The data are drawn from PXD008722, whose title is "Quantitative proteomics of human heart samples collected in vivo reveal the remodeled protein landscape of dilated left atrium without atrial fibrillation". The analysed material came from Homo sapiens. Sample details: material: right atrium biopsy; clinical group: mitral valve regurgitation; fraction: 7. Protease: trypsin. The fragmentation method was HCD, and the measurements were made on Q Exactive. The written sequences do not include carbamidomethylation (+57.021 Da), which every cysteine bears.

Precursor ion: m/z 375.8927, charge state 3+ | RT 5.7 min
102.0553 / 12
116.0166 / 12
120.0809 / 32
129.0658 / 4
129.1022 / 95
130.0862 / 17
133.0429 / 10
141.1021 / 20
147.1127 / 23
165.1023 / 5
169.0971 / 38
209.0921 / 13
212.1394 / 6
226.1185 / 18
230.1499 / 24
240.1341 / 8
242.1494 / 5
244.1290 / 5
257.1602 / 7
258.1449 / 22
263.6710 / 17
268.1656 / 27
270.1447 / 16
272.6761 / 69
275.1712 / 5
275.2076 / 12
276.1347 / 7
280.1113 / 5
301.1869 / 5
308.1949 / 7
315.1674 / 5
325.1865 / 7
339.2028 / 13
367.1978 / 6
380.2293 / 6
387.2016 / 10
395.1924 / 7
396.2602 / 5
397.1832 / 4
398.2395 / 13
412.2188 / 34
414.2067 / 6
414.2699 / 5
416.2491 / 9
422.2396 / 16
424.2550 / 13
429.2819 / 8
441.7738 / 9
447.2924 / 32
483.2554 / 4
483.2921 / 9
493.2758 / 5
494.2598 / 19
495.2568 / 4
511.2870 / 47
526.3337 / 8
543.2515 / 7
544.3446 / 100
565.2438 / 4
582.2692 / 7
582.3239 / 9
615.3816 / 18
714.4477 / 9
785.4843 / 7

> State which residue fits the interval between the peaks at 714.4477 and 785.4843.
Measured gap 71.0366 versus residue mass 71.0371: a match to alanine (A).

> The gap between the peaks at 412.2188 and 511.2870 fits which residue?
They sit 99.0682 apart, and that matches valine (V) (residue mass 99.0684).

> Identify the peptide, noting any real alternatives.
1. DKPAVAPATKK - 0.99

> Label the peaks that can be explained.
y1	147.1127
y2	275.2076
y4	447.2924
y5	544.3446
y5^2	272.6761
y6	615.3816
y6^2	308.1949
y7	714.4477
y8	785.4843
y9^2	441.7738
b2	244.1290
b4	412.2188
b5	511.2870
b6	582.3239
y1-H2O	129.1022
y1-NH3	130.0862
y4-H2O	429.2819
y5-H2O	526.3337
y5-H2O^2	263.6710
b2-H2O	226.1185
b4-NH3	395.1924
b5-H2O	493.2758
b5-NH3	494.2598
b8-NH3^2	367.1978
a5	483.2921
internal PA-CO	141.1021
internal PA	169.0971
internal TK-H2O	212.1394
internal TK	230.1499
internal APA	240.1341
internal AVA	242.1494
internal PAV	268.1656
internal PAT	270.1447
internal ATK	301.1869
internal PAVA	339.2028
internal KPAV	396.2602
internal PATK	398.2395

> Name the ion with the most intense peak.
m/z 544.3446 is due to y5, that is, the last 5 residues (PATKK), charge 1+.

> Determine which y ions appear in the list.
y1, y2, y4, y5, y6, y7, y8 and y9.

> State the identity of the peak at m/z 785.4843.
m/z 785.4843 represents y8, namely the last 8 residues (AVAPATKK), charge 1+.

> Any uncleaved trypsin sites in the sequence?
The number of missed sites is 1: after K10.